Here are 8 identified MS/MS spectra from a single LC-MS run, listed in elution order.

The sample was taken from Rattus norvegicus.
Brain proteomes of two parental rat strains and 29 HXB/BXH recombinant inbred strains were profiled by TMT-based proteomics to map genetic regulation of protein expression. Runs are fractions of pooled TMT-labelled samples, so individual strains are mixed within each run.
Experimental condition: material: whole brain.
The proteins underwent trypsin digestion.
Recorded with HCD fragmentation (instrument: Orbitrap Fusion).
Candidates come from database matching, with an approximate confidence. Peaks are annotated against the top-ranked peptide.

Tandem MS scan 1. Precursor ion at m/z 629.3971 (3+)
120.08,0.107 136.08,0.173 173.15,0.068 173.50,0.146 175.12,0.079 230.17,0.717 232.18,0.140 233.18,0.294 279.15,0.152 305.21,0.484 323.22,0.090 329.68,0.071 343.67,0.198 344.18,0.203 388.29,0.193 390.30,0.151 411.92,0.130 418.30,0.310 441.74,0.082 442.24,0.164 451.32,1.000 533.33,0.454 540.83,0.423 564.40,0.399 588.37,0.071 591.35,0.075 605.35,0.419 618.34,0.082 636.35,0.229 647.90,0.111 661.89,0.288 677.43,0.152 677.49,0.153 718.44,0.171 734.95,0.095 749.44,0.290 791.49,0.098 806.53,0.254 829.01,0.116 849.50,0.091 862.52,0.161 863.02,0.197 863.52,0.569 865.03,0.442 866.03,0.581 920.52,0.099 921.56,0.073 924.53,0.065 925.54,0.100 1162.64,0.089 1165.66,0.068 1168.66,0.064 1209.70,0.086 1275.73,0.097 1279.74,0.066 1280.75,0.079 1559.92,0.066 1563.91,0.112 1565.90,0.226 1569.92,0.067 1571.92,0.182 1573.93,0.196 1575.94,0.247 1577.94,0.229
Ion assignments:
- whole tag, 305.21
- a(1), 390.30
- b(1), 418.30
- y(1), 451.32
- b(2), 533.33
- b(4)^2, 540.83
- y(2), 564.40
- b(5)^2, 605.35
- b(6)^2, 661.89
- y(6)^2, 677.43
- y(3), 677.49
- b(7)^2, 718.44
- y(7)^2, 734.95
- y(4), 806.53
- y(5), 921.56
- b(5), 1209.70
Sequences that fit: {"[TMTpro]-LDK[TMTpro]DEIIK[TMTpro]": "almost certain, 99%"}
Monoisotopic mass: 1885.1706 Da | Share of listed intensity explained: 38% | Protein's organism: Rattus norvegicus

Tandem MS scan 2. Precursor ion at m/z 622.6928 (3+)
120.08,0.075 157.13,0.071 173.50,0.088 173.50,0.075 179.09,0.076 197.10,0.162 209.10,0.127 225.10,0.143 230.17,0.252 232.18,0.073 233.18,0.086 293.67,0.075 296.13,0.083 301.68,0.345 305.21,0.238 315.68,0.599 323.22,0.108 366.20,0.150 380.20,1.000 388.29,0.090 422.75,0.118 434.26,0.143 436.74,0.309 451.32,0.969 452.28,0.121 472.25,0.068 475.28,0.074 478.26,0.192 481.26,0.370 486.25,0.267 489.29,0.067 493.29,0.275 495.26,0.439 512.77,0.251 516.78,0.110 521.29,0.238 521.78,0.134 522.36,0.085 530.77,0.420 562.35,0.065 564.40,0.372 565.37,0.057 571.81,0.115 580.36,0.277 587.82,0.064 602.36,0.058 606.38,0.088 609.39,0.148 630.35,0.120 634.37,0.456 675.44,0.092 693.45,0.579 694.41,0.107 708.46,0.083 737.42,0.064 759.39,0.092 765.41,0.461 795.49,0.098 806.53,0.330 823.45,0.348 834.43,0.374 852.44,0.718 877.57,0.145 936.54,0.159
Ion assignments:
- internal-SH-28, 197.10
- internal-HA, 209.10
- internal-SH, 225.10
- internal-SHA, 296.13
- whole tag, 305.21
- b(1), 434.26
- y(1), 451.32
- b(6)-18^2, 486.25
- a(2), 493.29
- b(6)^2, 495.26
- b(2), 521.29
- b(7)^2, 530.77
- y(2), 564.40
- a(3), 606.38
- b(3), 634.37
- y(3)-18, 675.44
- y(3), 693.45
- a(4), 737.42
- b(4), 765.41
- y(4), 806.53
- b(5)-18, 834.43
- b(5), 852.44
- y(5), 877.57
Sequences that fit: {"[TMTpro]-ESLMSHAIELK[TMTpro]": "almost certain, 99%"}
Monoisotopic mass: 1865.0578 Da | Share of listed intensity explained: 51% | Protein's organism: Rattus norvegicus

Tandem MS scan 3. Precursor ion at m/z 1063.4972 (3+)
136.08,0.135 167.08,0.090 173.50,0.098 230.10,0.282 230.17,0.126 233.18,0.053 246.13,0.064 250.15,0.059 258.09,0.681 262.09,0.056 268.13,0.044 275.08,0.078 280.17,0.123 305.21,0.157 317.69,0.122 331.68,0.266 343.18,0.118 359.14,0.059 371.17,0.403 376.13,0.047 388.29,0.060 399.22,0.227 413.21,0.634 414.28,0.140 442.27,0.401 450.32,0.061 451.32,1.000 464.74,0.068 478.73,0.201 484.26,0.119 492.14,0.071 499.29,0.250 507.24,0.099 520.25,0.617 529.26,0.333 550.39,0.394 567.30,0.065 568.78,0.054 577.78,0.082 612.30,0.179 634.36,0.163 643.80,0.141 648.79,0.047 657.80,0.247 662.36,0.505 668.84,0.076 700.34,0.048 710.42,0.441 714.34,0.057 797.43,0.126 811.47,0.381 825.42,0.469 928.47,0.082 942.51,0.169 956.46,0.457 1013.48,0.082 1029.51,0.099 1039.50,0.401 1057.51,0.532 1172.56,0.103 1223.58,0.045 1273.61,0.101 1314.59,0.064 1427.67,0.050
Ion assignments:
- imm(Y), 136.08
- internal-PC[Carbamidomethyl]-28, 230.10
- b(2)^2, 250.15
- internal-PC[Carbamidomethyl], 258.09
- internal-C[Carbamidomethyl]T, 262.09
- internal-NC[Carbamidomethyl], 275.08
- whole tag, 305.21
- b(3)^2, 331.68
- internal-TPC[Carbamidomethyl], 359.14
- internal-PC[Carbamidomethyl]I, 371.17
- internal-TNC[Carbamidomethyl], 376.13
- b(4)^2, 413.21
- a(1), 414.28
- b(1), 442.27
- y(1), 451.32
- b(5)^2, 478.73
- internal-PC[Carbamidomethyl]IL, 484.26
- internal-C[Carbamidomethyl]TDD, 492.14
- b(2), 499.29
- b(6)-18^2, 520.25
- b(6)^2, 529.26
- y(2), 550.39
- b(7)-18^2, 568.78
- b(7)^2, 577.78
- a(3), 634.36
- b(8)-18^2, 648.79
- b(8)^2, 657.80
- b(3), 662.36
- y(3), 710.42
- b(9)^2, 714.34
- a(4), 797.43
- y(4), 811.47
- b(4), 825.42
- a(5), 928.47
- y(5), 942.51
- b(5), 956.46
- a(6), 1029.51
- b(6)-18, 1039.50
- b(6), 1057.51
- y(7), 1172.56
- y(8), 1273.61
- b(8), 1314.59
- b(9), 1427.67
Sequences that fit: {"[TMTpro]-HGYYMTPC[Carbamidomethyl]ILTNC[Carbamidomethyl]TDDMTC[Carbamidomethyl]VK[TMTpro]": "almost certain, 99%"}
Monoisotopic mass: 3187.4766 Da | Share of listed intensity explained: 85% | Protein's organism: Rattus norvegicus

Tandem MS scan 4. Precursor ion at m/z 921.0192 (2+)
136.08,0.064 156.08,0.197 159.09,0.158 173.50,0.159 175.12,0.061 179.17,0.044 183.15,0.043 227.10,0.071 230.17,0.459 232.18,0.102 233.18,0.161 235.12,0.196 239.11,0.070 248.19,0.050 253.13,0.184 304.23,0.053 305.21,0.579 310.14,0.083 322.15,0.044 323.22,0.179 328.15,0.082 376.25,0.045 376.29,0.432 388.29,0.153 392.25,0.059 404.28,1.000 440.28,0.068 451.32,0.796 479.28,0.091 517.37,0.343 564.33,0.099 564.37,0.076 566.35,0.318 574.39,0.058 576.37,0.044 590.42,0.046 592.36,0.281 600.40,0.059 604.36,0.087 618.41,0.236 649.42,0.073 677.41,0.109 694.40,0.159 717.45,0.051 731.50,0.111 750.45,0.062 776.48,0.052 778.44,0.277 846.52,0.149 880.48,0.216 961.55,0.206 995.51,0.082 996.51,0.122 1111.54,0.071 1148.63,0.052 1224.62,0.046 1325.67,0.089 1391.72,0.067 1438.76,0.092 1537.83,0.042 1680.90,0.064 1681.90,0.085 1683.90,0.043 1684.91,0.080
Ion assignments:
- imm(W), 159.09
- whole tag, 305.21
- a(1), 376.29
- b(1), 404.28
- y(1), 451.32
- b(2), 517.37
- y(2), 566.35
- a(3), 590.42
- b(3)-18, 600.40
- b(3), 618.41
- y(3), 694.40
- b(4), 731.50
- b(5), 846.52
- y(4), 880.48
- b(6), 961.55
- y(5), 995.51
Sequences that fit: {"[TMTpro]-VLTLDDWQDK[TMTpro]": "almost certain, 99%"}
Monoisotopic mass: 1840.0228 Da | Share of listed intensity explained: 50%

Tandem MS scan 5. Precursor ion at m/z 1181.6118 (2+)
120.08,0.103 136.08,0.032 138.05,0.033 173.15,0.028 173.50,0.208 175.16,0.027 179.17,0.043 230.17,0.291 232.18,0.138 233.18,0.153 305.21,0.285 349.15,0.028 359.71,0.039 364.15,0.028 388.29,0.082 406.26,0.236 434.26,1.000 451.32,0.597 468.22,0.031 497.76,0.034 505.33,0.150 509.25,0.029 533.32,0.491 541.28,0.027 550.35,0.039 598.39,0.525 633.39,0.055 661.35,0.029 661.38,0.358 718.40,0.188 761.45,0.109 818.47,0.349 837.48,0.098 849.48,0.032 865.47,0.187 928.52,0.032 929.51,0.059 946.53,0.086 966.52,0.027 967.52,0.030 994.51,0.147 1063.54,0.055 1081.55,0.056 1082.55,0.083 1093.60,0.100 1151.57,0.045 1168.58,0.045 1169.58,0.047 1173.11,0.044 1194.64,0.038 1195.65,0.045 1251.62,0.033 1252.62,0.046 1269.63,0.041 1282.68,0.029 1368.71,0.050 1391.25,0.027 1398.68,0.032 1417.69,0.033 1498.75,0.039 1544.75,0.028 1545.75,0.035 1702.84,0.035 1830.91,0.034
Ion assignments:
- imm(F), 120.08
- imm(Y), 136.08
- whole tag, 305.21
- internal-QGY, 349.15
- internal-FES, 364.15
- a(1), 406.26
- b(1), 434.26
- y(1), 451.32
- a(2), 505.33
- b(2), 533.32
- y(2), 598.39
- a(3), 633.39
- b(3), 661.38
- b(4), 718.40
- y(3), 761.45
- y(4), 818.47
- a(5), 837.48
- b(5), 865.47
- y(5)-17, 929.51
- y(5), 946.53
- a(6), 966.52
- a(6)+i, 967.52
- b(6), 994.51
- b(7)-18, 1063.54
- b(7), 1081.55
- y(6), 1093.60
- b(8), 1168.58
- b(8)+i, 1169.58
- p-17^2, 1173.11
- y(7), 1194.64
- y(7)+i, 1195.65
- b(9)-18, 1251.62
- b(9)-18+i, 1252.62
- b(9), 1269.63
- y(9), 1368.71
- b(10)-18, 1398.68
- b(11), 1544.75
- b(11)+i, 1545.75
Sequences that fit: {"[TMTpro]-EVQGFESSTFQGYFK[TMTpro]": "almost certain, 99%"}
Monoisotopic mass: 2361.2138 Da | Share of listed intensity explained: 78% | Protein's organism: Rattus norvegicus

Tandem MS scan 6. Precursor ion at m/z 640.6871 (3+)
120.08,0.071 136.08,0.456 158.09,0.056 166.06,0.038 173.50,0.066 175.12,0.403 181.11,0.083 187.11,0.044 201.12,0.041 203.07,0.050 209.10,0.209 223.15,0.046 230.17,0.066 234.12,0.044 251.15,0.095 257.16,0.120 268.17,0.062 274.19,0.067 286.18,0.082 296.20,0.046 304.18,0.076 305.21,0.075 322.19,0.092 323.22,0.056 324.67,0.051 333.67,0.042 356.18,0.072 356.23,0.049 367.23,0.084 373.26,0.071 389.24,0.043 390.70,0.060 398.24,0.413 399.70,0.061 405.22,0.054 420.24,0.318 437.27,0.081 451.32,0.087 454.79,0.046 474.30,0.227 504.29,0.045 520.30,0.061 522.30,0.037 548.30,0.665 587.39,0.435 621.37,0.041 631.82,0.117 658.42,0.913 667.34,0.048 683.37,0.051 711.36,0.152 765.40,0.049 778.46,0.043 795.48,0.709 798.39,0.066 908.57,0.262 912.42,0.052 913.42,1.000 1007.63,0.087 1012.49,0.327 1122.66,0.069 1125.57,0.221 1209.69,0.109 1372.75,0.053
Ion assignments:
- imm(Y), 136.08
- y(1)-17, 158.09
- y(1), 175.12
- internal-HA-28, 181.11
- internal-TV, 201.12
- internal-SD, 203.07
- internal-HA, 209.10
- internal-LH-28, 223.15
- internal-LH, 251.15
- y(2)-17, 257.16
- internal-ALT-18, 268.17
- y(2), 274.19
- internal-ALT, 286.18
- whole tag, 305.21
- internal-LHA, 322.19
- y(3)-17, 356.23
- y(3), 373.26
- y(7)-18^2, 389.24
- y(7)^2, 398.24
- b(1), 420.24
- y(8)^2, 454.79
- y(4), 474.30
- a(2), 520.30
- b(2), 548.30
- y(5), 587.39
- b(8)^2, 631.82
- y(6), 658.42
- b(9)^2, 667.34
- a(3), 683.37
- b(3), 711.36
- b(11)-18^2, 765.40
- y(7)-17, 778.46
- y(7), 795.48
- b(4), 798.39
- y(8), 908.57
- b(5), 913.42
- y(9), 1007.63
- b(6), 1012.49
- y(10), 1122.66
- b(7), 1125.57
- y(11), 1209.69
- y(12), 1372.75
Sequences that fit: {"[TMTpro]-DQYSDVLHALTVVR": "almost certain, 99%"}
Monoisotopic mass: 1919.0437 Da | Share of listed intensity explained: 87% | Protein's organism: Rattus norvegicus

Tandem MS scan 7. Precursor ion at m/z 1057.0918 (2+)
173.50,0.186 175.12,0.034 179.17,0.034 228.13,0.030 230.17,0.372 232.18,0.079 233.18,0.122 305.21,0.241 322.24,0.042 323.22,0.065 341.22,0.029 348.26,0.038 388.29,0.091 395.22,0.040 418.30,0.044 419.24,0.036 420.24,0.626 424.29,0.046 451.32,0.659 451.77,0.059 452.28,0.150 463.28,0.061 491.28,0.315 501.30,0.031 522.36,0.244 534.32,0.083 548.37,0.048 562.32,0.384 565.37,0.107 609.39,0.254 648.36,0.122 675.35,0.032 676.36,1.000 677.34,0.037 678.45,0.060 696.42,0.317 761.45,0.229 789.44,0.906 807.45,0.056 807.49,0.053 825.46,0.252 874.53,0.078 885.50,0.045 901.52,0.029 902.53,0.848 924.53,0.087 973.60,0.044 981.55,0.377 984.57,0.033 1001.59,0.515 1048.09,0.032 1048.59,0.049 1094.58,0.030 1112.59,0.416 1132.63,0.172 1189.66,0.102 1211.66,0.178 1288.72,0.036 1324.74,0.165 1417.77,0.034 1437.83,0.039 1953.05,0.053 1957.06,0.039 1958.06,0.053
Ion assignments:
- internal-NI, 228.13
- whole tag, 305.21
- internal-NIL, 341.22
- b(1), 420.24
- y(1), 451.32
- a(2), 463.28
- b(2), 491.28
- y(2), 522.36
- a(3), 534.32
- b(3), 562.32
- y(3), 609.39
- a(4), 648.36
- b(4), 676.36
- y(4), 696.42
- a(5), 761.45
- b(5), 789.44
- y(5)-18, 807.45
- y(5), 825.46
- a(6), 874.53
- b(6)-17, 885.50
- b(6), 902.53
- y(6), 924.53
- a(7), 973.60
- y(7), 981.55
- b(7)-17, 984.57
- b(7), 1001.59
- p-18^2, 1048.09
- p-17^2, 1048.59
- y(8)-18, 1094.58
- y(8), 1112.59
- b(8), 1132.63
- b(9), 1189.66
- y(9), 1211.66
- b(10), 1288.72
- y(10), 1324.74
- b(11), 1417.77
- y(11), 1437.83
Sequences that fit: {"[TMTpro]-DAANILVMGVESSAK[TMTpro]": "almost certain, 99%"}
Monoisotopic mass: 2112.1746 Da | Share of listed intensity explained: 82% | Protein's organism: Rattus norvegicus

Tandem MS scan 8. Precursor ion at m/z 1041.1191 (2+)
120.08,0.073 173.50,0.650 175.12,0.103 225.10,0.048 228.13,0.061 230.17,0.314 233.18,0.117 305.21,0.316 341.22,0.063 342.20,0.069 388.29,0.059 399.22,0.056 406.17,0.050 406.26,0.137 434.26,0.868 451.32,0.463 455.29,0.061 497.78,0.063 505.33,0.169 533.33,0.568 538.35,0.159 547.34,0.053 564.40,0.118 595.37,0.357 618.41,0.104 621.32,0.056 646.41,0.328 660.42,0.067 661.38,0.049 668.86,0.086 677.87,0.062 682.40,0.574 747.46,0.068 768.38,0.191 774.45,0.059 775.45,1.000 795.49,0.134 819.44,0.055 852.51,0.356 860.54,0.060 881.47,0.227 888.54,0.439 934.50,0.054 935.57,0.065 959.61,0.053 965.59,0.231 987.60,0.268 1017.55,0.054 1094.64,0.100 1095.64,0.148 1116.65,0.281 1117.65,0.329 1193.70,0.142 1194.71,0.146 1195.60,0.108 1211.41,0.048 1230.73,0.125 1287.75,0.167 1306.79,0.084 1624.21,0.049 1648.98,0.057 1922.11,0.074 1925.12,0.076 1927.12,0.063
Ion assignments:
- whole tag, 305.21
- internal-VLE, 342.20
- internal-VELG, 399.22
- a(1), 406.26
- b(1), 434.26
- y(1), 451.32
- internal-VLEI, 455.29
- a(2), 505.33
- b(2), 533.33
- y(2), 538.35
- y(3), 595.37
- a(3), 618.41
- b(3), 646.41
- y(4), 682.40
- a(4), 747.46
- b(4), 775.45
- y(5), 795.49
- y(6), 852.51
- a(5), 860.54
- b(5), 888.54
- a(6), 959.61
- y(7), 965.59
- b(6), 987.60
- y(8), 1094.64
- b(7), 1116.65
- b(7)+i, 1117.65
- y(9), 1193.70
- y(9)+i, 1194.71
- y(10), 1306.79
Sequences that fit: {"[TMTpro]-EVLEIVELGISGSK[TMTpro]": "almost certain, 99%"}
Monoisotopic mass: 2080.2277 Da | Share of listed intensity explained: 68%
Apparently also in the isolation window: [TMTpro]-DGSGFLINLIDSPGHVDFSSEVTAALR [z=3] - y(1) 175.12, b(4) 621.32, b(5) 768.38, b(6) 881.47, y(11) 1195.60